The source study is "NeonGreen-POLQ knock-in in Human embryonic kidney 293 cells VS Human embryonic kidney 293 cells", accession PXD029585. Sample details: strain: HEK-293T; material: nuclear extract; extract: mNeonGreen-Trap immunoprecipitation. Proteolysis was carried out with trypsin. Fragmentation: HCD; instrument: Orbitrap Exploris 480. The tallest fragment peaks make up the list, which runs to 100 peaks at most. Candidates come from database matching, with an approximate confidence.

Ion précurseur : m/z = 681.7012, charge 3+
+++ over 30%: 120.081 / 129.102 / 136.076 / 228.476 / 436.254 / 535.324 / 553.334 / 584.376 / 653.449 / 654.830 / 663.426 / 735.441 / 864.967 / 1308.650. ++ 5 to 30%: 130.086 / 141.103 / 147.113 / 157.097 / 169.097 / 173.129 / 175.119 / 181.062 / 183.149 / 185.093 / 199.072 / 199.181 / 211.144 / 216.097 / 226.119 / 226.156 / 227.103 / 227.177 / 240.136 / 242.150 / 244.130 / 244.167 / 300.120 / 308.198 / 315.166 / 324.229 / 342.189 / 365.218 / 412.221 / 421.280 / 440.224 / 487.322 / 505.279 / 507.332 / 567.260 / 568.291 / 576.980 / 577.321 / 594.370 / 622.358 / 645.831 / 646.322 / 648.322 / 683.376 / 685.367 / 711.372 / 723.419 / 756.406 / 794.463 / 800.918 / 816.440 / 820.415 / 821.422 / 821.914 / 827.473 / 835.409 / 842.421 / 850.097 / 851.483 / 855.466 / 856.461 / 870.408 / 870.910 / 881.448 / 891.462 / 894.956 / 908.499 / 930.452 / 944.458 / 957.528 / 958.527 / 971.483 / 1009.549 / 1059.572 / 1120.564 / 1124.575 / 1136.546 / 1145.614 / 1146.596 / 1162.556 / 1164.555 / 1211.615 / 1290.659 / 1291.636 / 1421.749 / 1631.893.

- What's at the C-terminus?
  K = lysine.

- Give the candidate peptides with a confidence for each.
  1. KDAPPLLPSDTGQGYRTVK	very strong, 99%

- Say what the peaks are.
  147.113 (y(1)), 723.419 (y(6)), 851.483 (y(7)), 908.499 (y(8)), 1009.549 (y(9)), 505.279 (y(9)^2+), 1124.575 (y(10)), 1211.615 (y(11)), 1308.650 (y(12)), 654.830 (y(12)^2+), 1421.749 (y(13)), 711.372 (y(13)^2+), 1631.893 (y(15)), 816.440 (y(15)^2+), 864.967 (y(16)^2+), 576.980 (y(16)^3+), 244.130 (b(2)), 315.166 (b(3)), 412.221 (b(4)), 622.358 (b(6)), 735.441 (b(7)), 129.102 (y(1)-H2O), 130.086 (y(1)-NH3), 891.462 (y(8)-NH3), 1290.659 (y(12)-H2O), 1291.636 (y(12)-NH3), 645.831 (y(12)-H2O^2+), 646.322 (y(12)-NH3^2+), 856.461 (y(16)-NH3^2+), 226.119 (b(2)-H2O), 227.103 (b(2)-NH3), 300.120 (internal-PSD), 308.198 (internal-PPL), 324.229 (internal-PLL), 421.280 (internal-PPLL), 136.076 (imm. Y)